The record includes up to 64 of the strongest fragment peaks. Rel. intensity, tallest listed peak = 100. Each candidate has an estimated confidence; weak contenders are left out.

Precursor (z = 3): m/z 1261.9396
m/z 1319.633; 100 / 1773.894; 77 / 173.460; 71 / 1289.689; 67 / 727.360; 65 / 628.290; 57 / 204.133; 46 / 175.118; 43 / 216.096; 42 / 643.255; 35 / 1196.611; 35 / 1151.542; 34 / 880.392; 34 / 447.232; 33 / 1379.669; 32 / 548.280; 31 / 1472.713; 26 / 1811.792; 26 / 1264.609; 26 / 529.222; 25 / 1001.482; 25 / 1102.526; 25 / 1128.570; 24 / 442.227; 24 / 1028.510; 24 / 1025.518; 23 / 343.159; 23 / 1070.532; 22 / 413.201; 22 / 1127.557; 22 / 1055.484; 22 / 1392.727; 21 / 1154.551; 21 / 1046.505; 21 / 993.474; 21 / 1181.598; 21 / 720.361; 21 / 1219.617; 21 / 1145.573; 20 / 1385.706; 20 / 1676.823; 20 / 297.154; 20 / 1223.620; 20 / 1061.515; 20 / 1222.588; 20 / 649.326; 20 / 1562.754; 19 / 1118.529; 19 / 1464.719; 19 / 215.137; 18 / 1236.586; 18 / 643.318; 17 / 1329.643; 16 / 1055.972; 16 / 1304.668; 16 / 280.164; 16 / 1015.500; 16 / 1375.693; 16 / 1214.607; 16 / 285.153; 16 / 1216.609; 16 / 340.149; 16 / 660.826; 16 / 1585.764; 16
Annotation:
204.133: y2
447.232: y4
548.280: y5
649.326: y6
720.361: y7
880.392: y8
993.474: y9
1151.542: y11
1222.588: y12
1319.633: y13
1811.792: y17
1046.505: b10
1145.573: b11
1562.754: b15
1127.557: b11-H2O
1214.607: b12-H2O
297.154: internal PAQ
413.201: internal PTVD
643.255: internal PTVDDD
1128.570: b11-H2O+i
What it could be: {"LATPAQFSETVSAVC[Carbamidomethyl]LPTVDDDFPAGTLC[Carbamidomethyl]ATTGWGK": 0.90}
Modifications: carbamidomethylation on C15 and carbamidomethylation on C29
Error: +4.3 ppm
Order not shown by the fragments: L1-T10, S12-C15, L16-V19, D20-F23, G26-T27, G33-W34, G35-K36

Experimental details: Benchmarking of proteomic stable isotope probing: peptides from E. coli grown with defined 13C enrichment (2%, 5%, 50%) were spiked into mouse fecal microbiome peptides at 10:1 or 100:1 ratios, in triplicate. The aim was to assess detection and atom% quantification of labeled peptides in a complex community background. Recorded for this sample: organism: mouse gut microbiome with Escherichia coli spike-in; material: feces peptides spiked with E. coli peptides; treatment: 13C-labeled E. coli peptide spike-in; dose: 50 atom% 13C. Protein cleavage by trypsin. Instrument used: Orbitrap Fusion. Fragmentation used: HCD.